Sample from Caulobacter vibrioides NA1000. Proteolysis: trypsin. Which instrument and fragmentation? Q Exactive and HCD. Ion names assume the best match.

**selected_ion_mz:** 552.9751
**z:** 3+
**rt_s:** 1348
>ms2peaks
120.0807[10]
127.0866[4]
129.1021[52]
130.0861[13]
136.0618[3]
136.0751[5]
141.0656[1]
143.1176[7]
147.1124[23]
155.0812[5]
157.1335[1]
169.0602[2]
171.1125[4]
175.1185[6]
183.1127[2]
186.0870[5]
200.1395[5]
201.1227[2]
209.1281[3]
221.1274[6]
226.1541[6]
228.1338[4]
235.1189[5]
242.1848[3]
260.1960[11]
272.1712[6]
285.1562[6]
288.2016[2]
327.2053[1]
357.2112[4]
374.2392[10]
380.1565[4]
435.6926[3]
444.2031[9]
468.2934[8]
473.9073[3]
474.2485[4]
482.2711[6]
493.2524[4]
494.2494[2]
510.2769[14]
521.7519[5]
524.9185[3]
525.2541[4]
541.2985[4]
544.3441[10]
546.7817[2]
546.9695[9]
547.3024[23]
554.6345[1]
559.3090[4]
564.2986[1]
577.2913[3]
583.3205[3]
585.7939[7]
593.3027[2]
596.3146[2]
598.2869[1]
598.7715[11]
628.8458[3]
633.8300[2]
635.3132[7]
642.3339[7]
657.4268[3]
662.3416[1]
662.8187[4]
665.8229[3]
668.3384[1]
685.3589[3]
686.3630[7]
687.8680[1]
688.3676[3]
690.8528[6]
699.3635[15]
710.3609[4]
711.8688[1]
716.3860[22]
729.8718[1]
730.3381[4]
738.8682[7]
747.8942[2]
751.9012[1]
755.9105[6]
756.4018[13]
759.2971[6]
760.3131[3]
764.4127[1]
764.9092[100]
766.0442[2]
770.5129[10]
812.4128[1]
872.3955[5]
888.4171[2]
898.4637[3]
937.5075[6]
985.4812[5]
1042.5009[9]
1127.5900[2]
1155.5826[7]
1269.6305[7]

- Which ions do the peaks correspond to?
  y(1) +K at 147.1124, y(2) +L at 260.1960, y(3) +N at 374.2392, y(5) +GI at 544.3441, y(6) +L at 657.4268, y(7) +L at 770.5129, y(12) 2+ at 687.8680, y(13) 2+ +G at 716.3860, y(14) 2+ +P at 764.9092, y(14) 3+ at 510.2769, b(2) +KP at 226.1541, b(8) 2+ at 444.2031, b(11) 2+ +LLG at 585.7939, b(12) 2+ +I at 642.3339, b(13) 2+ +N at 699.3635, b(14) 2+ +L at 755.9105, y(1)-H2O at 129.1021, y(1)-NH3 at 130.0861, y(2)-H2O at 242.1848, y(3)-NH3 at 357.2112, y(14)-NH3 2+ at 756.4018, b(2)-NH3 at 209.1281, b(8)-NH3 2+ at 435.6926, b(11)-NH3 2+ at 577.2913, b(12)-NH3 2+ at 633.8300, b(13)-NH3 2+ at 690.8528, parent-H2O 3+ at 546.9695, parent-NH3 3+ at 547.3024, internal-PG-CO at 127.0866, internal-LG-CO at 143.1176, internal-PG at 155.0812, internal-LG at 171.1125, internal-IN-CO at 200.1395, internal-IN at 228.1338, internal-GIN at 285.1562

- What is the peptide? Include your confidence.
  KPGMSRDDLLGINLK (very high)